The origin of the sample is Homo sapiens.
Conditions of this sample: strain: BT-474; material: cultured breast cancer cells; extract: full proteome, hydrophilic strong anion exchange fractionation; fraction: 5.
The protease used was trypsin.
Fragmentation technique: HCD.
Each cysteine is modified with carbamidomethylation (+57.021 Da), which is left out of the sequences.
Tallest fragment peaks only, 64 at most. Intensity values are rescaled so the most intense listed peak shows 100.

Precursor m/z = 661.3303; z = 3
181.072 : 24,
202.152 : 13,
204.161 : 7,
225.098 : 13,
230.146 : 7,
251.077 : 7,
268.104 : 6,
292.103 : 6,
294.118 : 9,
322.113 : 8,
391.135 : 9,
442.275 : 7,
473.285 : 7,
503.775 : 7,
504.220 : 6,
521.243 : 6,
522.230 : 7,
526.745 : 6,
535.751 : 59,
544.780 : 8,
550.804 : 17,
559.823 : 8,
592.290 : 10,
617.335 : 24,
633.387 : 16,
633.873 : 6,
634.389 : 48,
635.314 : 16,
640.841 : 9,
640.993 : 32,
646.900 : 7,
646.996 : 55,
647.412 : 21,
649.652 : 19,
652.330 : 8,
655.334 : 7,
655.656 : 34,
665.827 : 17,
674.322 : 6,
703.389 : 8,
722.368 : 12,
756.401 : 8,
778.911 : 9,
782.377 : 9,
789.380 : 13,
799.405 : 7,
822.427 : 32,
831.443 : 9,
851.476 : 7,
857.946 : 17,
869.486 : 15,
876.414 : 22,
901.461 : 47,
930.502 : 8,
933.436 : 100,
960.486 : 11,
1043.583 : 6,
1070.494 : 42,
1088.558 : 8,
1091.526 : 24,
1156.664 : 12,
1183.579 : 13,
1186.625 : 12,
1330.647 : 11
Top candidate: [+43.0058]-HSASLIFLHGSGDSGQGLR 99%
PTMs: carbamylation on the N-terminus | Molecular formula: C84H132N28O28 | Monoisotopic mass: 1980.9766 Da | Share of listed intensity explained: 52% | Organism: Homo sapiens | Precursor neutral mass: 1980.969 Da | Order not fixed by the main ion series: G12-D13, S14-G15, Q16-R19
Annotated peaks: 473.29 y(4), 617.34 y(6), 789.38 y(8), 876.41 y(9), 933.44 y(10), 1070.49 y(11), 535.75 y(11)++, 1183.58 y(12), 592.29 y(12)++, 1330.65 y(13), 665.83 y(13)++, 722.37 y(14)++, 778.91 y(15)++, 822.43 y(16)++, 857.95 y(17)++, 901.46 y(18)++, 181.07 b(1), 268.10 b(2), 799.41 b(7), 526.75 y(11)-H2O++, 521.24 b(5)-H2O, 1088.56 b(10)-H2O, 544.78 b(10)-H2O++, 674.32 b(13)-H2O++, 655.33 precursor-H2O+++, 655.66 precursor-NH3+++